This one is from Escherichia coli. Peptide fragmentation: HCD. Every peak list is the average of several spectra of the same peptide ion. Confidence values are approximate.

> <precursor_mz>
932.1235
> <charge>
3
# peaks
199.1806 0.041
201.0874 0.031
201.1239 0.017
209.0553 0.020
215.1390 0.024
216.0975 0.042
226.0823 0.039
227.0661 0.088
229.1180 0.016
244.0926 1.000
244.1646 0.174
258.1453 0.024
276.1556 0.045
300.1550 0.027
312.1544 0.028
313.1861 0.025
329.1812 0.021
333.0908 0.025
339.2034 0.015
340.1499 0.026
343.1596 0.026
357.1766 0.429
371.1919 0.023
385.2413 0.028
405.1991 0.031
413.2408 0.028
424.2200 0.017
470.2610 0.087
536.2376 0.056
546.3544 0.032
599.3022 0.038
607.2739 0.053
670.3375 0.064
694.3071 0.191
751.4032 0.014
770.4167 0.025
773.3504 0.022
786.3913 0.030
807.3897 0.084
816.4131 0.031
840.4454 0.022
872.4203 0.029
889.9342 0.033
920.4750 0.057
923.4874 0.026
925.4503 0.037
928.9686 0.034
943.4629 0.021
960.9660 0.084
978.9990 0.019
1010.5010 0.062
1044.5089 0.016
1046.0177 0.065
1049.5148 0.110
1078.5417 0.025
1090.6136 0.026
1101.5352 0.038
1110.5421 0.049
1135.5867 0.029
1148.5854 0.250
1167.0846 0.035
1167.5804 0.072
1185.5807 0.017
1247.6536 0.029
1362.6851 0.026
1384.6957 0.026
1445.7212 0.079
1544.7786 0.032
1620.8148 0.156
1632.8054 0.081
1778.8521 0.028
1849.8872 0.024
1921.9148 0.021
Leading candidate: DQIIEAVAAM[Oxidation]SVM[Carbamidomethyl]DVVELISAMEEK
Confidence: 0.98
Chemical formula: C118H200N28O43S3
Monoisotopic mass: 2793.3486 Da
Taxon: Escherichia coli
Order not fixed by the main ion series: D1-Q2, V7-A8, A9-M13, E24-K25
Annotation: 276.1556 y2+ | 405.1991 y3+ | 536.2376 y4+ | 607.2739 y5+ | 694.3071 y6+ | 807.3897 y7+ | 920.4750 y8+ | 1049.5148 y9+ | 1148.5854 y10+ | 1247.6536 y11+ | 1362.6851 y12+ | 244.0926 b2+ | 357.1766 b3+ | 470.2610 b4+ | 599.3022 b5+ | 670.3375 b6+ | 840.4454 b8+ | 258.1453 y2-H2O+ | 226.0823 b2-H2O+ | 227.0661 b2-NH3+ | 340.1499 b3-NH3+ | 751.4032 b7-H2O+ | 216.0975 a2+ | 329.1812 a3+ | 201.0874 int(EA) | 201.1239 int(IS) | 229.1180 int(VE) | 300.1550 int(EAV) | 313.1861 int(AVAA) | 371.1919 int(EAVA) | 385.2413 int(LISA) | 413.2408 int(IEAV)